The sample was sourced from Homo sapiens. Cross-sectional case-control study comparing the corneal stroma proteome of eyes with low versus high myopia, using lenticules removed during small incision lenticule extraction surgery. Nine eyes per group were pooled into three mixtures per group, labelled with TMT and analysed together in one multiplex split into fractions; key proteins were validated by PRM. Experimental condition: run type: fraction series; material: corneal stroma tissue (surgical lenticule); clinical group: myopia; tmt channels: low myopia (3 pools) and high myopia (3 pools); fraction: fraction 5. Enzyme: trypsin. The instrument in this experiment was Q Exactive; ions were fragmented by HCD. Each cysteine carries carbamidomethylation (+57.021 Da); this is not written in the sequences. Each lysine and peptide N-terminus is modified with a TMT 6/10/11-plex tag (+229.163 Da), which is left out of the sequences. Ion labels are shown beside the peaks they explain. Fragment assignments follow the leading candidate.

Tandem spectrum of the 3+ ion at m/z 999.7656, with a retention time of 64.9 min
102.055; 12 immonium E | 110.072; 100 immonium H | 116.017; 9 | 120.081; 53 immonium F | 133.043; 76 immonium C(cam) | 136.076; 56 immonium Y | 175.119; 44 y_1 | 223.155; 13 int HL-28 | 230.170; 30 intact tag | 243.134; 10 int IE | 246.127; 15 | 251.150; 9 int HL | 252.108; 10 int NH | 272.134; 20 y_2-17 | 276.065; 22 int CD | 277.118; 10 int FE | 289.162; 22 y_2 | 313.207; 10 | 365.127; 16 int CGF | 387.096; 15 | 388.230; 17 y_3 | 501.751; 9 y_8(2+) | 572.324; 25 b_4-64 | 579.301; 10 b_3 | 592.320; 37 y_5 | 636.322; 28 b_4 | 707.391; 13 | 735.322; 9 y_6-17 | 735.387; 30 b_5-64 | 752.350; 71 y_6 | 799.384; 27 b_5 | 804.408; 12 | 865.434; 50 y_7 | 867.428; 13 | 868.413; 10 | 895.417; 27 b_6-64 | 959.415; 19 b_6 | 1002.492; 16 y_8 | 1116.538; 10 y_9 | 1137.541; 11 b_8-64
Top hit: M[Oxidation]TTGYCIECDFEENHLCGFVNR
How sure: near certain, 99%
Modifications: oxidation on M1
Error: -0.5 ppm
From protein: MAM domain-containing protein 2 (MAMDC2, Q7Z304)
Neutral mass: 2996.275 Da
Order taken from the database: M1-T3, I7-E13, G18-F19